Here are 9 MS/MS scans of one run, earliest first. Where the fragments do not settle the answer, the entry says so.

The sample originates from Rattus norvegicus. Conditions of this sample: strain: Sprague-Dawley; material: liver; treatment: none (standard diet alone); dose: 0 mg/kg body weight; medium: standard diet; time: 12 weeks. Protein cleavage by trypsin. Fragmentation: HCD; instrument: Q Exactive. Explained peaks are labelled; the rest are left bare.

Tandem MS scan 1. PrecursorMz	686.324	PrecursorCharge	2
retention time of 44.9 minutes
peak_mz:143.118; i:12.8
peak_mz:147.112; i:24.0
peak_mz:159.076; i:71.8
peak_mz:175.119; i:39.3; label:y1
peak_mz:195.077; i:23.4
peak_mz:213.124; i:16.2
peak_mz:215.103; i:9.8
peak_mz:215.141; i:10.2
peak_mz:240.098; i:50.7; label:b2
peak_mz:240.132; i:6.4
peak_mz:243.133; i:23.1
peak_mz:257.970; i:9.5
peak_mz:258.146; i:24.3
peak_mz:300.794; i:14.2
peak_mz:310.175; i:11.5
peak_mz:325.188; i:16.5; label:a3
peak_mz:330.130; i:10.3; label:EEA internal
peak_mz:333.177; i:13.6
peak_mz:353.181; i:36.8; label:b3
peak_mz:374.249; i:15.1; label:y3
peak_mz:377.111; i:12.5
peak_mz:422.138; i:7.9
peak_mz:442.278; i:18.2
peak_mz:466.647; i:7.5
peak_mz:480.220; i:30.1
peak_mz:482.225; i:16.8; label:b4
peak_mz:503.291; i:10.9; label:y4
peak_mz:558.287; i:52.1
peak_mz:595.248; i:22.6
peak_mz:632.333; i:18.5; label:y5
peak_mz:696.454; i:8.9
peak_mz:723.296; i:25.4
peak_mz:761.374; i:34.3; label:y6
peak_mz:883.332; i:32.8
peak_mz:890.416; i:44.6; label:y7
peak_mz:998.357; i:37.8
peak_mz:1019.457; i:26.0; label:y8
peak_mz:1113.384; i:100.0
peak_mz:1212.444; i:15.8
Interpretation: [Glu->pyro-Glu]-EQLEEEEEAKR, more likely than not

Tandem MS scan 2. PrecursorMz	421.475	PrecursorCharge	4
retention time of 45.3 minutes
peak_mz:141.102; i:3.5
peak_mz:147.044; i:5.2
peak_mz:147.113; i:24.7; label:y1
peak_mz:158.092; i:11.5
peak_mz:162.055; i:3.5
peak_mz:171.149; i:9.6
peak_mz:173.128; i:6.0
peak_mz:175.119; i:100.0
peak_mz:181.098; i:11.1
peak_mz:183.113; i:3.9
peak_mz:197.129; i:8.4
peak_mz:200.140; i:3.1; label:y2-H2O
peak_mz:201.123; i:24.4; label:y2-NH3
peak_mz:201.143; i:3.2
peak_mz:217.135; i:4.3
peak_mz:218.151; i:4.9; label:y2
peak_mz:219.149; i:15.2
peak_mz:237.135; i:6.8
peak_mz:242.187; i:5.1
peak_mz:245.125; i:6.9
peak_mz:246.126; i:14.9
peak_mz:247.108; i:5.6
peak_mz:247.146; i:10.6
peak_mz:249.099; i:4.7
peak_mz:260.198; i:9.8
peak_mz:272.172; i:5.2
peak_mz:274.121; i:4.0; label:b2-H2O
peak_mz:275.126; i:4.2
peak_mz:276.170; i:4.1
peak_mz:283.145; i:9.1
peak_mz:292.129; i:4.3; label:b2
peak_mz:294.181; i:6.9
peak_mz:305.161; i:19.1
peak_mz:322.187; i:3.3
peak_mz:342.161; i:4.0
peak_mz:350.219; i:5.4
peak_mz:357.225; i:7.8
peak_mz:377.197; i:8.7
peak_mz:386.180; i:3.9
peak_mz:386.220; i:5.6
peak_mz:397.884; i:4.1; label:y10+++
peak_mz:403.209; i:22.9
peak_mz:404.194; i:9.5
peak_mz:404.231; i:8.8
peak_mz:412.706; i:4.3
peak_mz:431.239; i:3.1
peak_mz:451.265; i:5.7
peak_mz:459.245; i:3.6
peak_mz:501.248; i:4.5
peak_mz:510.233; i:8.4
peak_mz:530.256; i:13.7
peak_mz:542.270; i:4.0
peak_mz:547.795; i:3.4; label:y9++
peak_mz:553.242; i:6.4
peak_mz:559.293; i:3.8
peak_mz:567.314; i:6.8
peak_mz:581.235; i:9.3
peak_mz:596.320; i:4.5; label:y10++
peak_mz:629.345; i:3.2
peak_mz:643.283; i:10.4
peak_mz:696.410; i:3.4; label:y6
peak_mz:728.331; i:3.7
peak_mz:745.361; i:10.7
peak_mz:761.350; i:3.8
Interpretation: YQLSPFNHGH[Carbamidomethyl]KVAK, less likely or YQLSPFNHGHK[Carbamidomethyl]VAK, less likely

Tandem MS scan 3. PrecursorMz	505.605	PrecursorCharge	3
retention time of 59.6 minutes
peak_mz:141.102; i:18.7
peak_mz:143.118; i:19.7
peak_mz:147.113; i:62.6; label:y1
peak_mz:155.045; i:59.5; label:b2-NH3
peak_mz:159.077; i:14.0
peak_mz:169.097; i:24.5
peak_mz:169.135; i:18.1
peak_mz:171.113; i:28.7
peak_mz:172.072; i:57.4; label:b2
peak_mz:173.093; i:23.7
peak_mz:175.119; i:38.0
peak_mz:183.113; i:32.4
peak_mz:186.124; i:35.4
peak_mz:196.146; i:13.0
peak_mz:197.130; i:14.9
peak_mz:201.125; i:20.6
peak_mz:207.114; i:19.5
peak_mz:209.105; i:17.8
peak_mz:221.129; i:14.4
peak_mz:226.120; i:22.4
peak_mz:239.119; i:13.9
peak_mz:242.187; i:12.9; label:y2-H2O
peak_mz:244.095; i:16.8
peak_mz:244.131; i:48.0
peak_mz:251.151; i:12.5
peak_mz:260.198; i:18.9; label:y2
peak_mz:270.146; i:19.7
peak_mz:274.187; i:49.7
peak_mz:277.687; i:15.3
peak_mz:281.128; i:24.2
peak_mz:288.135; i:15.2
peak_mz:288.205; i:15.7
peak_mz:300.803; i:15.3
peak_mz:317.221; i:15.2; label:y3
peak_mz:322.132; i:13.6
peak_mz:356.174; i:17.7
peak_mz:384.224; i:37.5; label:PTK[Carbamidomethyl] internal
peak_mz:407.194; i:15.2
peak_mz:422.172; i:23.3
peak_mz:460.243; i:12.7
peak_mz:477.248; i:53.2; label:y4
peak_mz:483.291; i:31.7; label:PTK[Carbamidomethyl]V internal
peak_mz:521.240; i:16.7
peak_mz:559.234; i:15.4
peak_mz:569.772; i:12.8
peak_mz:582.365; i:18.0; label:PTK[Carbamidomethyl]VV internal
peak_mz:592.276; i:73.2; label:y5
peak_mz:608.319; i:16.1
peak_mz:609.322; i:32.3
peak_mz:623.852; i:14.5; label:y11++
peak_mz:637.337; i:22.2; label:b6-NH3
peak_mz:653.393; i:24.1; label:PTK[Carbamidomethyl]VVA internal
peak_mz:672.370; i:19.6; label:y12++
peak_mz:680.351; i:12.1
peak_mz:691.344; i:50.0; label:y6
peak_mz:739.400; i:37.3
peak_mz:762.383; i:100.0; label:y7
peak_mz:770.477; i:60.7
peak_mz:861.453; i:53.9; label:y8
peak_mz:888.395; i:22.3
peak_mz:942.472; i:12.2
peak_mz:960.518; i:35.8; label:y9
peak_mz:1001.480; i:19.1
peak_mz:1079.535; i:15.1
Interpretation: GNPTK[Carbamidomethyl]VVAVDC[Carbamidomethyl]GIK, more likely than not

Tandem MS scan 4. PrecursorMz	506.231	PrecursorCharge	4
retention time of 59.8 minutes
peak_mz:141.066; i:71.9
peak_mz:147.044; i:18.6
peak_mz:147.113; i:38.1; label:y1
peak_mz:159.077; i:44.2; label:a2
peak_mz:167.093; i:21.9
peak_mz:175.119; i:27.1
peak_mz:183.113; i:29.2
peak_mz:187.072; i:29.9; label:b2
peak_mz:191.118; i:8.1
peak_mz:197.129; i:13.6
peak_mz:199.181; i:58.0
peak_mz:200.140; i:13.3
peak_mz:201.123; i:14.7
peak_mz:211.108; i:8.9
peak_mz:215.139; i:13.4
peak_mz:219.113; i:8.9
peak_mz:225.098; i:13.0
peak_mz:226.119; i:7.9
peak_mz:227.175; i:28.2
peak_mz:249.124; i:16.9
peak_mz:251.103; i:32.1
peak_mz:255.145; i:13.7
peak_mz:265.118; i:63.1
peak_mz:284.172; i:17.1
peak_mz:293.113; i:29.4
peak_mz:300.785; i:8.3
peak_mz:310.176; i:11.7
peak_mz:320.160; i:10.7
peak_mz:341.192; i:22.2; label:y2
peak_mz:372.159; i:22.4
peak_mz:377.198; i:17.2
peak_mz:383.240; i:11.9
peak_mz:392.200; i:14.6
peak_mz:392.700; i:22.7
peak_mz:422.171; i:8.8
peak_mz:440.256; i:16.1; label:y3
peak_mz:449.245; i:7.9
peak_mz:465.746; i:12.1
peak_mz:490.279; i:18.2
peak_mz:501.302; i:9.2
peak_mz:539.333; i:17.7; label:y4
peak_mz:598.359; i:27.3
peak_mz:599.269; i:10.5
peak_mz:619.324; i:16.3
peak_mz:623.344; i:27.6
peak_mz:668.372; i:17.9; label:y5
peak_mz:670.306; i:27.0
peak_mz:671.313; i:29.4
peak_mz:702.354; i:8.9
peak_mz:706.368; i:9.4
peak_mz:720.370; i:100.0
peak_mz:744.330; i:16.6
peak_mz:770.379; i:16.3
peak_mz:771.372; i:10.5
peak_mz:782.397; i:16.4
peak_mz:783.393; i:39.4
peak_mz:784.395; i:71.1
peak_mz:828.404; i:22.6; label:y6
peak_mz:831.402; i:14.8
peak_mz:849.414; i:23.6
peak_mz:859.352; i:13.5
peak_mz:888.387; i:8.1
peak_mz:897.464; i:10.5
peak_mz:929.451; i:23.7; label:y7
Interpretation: ADYESHNLYTC[Carbamidomethyl]EVVH[Carbamidomethyl]K, more likely than not

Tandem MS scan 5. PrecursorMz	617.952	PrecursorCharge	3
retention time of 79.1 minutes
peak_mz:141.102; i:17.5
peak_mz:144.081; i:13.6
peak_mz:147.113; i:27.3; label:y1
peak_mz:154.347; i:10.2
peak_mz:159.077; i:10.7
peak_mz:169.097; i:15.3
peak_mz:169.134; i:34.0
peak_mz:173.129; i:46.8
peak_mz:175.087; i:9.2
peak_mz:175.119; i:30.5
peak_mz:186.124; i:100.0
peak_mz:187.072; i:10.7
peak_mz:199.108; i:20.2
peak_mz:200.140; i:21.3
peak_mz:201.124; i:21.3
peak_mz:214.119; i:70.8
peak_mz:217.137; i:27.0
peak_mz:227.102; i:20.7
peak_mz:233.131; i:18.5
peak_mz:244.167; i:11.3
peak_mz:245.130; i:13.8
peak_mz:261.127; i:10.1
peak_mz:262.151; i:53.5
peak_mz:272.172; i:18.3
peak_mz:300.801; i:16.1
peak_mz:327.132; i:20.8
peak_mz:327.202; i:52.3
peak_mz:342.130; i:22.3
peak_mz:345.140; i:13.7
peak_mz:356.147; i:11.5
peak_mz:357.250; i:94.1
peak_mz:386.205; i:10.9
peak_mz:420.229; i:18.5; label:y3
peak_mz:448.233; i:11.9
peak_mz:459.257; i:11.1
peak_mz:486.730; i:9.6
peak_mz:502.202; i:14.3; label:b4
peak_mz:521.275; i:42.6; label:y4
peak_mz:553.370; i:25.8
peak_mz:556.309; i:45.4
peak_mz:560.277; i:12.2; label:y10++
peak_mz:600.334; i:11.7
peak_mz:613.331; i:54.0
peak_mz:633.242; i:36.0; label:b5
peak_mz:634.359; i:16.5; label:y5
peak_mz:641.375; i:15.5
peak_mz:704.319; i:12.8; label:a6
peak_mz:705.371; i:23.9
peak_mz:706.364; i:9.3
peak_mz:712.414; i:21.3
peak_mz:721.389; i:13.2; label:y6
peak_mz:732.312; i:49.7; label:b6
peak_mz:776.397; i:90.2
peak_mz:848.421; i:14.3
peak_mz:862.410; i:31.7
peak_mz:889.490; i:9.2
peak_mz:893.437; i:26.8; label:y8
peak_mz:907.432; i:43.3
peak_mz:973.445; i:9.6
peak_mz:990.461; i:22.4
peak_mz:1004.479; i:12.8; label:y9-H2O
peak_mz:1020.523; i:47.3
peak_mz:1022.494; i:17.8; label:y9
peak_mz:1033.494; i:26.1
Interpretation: YNSHMVPEDGSLTC[Carbamidomethyl]LK as its M+1 isotope, almost certain

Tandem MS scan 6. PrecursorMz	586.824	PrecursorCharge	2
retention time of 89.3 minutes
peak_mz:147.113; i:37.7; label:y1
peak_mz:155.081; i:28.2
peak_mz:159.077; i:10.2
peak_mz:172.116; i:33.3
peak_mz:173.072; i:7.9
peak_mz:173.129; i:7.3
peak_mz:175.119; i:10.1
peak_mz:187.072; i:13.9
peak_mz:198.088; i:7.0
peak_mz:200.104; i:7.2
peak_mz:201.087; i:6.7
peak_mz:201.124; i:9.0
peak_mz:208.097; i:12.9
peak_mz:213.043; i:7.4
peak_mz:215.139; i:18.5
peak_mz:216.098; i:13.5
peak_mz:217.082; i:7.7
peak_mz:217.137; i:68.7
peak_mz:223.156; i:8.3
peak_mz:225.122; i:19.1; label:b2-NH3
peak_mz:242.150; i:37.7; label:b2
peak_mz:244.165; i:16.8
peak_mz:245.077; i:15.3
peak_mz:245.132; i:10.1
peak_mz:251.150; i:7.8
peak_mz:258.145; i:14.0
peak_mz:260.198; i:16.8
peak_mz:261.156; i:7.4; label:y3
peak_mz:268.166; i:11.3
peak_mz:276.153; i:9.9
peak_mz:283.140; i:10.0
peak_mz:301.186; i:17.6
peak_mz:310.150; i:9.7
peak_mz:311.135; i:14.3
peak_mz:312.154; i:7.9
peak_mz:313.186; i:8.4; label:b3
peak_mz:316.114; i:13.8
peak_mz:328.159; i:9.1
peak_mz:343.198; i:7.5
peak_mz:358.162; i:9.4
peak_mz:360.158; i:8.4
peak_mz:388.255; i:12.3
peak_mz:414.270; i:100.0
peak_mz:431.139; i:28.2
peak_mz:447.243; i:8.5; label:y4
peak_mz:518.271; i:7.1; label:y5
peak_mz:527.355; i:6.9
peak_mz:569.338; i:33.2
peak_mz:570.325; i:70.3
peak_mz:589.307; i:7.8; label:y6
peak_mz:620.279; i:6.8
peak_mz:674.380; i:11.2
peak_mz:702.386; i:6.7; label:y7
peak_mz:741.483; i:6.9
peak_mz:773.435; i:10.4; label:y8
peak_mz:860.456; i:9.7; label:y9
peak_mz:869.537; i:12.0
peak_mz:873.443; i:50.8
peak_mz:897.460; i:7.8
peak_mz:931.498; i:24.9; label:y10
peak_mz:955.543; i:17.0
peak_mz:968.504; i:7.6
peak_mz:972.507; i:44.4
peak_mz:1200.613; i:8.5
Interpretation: LQASALAAWGGK, almost certain

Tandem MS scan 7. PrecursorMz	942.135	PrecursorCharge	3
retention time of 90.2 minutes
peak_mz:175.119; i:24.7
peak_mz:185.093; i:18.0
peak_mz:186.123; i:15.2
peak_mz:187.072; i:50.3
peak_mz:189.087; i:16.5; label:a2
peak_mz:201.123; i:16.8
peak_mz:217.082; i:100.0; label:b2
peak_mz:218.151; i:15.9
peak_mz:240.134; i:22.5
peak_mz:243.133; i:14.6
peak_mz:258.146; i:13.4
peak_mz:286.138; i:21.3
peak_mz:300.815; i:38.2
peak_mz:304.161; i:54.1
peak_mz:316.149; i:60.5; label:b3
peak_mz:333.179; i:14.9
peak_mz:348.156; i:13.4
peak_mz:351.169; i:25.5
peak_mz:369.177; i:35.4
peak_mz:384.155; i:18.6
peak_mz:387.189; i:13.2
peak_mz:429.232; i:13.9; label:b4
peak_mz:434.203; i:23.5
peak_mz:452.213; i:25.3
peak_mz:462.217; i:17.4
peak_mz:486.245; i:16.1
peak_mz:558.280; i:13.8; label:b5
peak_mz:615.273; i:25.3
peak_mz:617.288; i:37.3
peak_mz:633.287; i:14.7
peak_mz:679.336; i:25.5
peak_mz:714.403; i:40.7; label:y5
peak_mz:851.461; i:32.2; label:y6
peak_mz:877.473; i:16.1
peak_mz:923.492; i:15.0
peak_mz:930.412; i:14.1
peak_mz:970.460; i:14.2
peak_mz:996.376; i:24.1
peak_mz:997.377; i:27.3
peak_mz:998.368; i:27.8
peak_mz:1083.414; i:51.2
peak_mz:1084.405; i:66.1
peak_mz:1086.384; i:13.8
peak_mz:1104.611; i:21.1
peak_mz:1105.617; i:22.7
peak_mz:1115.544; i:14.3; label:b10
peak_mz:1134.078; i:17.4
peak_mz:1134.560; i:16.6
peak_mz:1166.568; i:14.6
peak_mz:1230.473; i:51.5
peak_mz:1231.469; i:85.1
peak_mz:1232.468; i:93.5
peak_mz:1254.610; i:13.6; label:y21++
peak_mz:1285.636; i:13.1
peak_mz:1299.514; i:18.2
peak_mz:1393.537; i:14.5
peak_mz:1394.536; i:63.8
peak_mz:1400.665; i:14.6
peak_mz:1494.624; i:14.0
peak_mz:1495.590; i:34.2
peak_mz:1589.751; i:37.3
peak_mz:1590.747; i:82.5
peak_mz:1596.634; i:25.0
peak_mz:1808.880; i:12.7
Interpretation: SEVLESLNKDAVNEEESVHWQRPK as its M+1 isotope, highly likely

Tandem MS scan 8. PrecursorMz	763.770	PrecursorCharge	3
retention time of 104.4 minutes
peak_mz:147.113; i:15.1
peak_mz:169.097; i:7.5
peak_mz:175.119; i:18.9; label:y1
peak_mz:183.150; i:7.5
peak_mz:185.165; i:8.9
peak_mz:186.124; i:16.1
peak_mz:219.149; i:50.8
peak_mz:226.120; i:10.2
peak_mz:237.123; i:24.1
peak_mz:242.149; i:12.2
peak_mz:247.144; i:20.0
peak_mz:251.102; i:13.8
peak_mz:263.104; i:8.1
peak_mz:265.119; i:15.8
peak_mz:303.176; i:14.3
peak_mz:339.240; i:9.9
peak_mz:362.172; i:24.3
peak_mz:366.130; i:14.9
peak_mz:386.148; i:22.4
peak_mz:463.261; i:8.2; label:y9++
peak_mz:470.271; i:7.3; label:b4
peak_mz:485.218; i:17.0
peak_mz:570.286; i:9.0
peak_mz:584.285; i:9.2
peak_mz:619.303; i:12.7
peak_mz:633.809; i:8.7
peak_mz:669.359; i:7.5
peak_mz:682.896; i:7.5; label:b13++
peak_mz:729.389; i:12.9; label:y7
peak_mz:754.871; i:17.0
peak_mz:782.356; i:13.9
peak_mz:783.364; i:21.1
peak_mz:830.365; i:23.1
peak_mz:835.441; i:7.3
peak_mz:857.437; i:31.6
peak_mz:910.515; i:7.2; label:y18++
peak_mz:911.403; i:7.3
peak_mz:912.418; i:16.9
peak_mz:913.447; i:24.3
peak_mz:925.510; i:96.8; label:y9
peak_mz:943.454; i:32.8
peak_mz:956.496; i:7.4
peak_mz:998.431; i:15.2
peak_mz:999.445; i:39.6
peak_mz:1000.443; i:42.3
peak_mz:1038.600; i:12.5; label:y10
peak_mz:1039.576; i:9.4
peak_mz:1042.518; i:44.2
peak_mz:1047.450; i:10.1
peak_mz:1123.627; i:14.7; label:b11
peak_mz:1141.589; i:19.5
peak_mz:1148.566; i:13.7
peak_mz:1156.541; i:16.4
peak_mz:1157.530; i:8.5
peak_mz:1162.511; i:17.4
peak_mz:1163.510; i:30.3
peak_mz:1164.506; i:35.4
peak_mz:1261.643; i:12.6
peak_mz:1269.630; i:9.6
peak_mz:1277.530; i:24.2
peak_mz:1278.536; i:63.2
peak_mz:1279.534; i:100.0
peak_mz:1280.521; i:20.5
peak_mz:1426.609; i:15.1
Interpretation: GQK[Carbamidomethyl]VLDSGAPIKIPVGPETLGR, less likely

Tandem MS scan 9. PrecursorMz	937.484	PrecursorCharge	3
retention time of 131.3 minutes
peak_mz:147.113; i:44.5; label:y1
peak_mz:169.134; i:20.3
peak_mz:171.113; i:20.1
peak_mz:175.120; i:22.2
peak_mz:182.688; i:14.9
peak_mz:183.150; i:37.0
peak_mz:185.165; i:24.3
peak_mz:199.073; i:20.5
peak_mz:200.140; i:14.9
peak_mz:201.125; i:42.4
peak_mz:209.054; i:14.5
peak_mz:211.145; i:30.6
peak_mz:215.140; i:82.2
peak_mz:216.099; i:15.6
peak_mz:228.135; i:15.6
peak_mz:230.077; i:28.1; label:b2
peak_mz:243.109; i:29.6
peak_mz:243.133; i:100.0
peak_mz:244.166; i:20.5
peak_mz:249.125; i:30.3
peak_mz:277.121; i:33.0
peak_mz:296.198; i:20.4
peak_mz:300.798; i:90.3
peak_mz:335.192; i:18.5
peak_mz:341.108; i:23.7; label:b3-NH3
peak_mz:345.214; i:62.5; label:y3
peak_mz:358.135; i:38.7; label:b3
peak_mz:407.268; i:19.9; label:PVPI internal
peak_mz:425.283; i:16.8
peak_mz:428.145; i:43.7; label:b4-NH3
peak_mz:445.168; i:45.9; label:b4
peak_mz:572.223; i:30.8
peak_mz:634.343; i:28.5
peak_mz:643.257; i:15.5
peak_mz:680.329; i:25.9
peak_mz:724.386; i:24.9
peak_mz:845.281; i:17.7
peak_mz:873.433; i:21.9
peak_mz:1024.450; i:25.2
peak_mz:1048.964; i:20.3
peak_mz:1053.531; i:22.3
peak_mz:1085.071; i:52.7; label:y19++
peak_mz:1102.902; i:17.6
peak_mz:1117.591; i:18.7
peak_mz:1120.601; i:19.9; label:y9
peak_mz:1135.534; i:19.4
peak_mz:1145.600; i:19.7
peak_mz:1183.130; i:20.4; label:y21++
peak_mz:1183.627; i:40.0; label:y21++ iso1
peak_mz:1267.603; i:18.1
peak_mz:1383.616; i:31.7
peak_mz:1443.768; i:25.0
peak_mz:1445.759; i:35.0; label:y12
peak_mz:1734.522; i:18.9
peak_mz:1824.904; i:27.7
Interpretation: DNQSPVPIITPSDPIDREIEFTPTK as its M+1 isotope, highly likely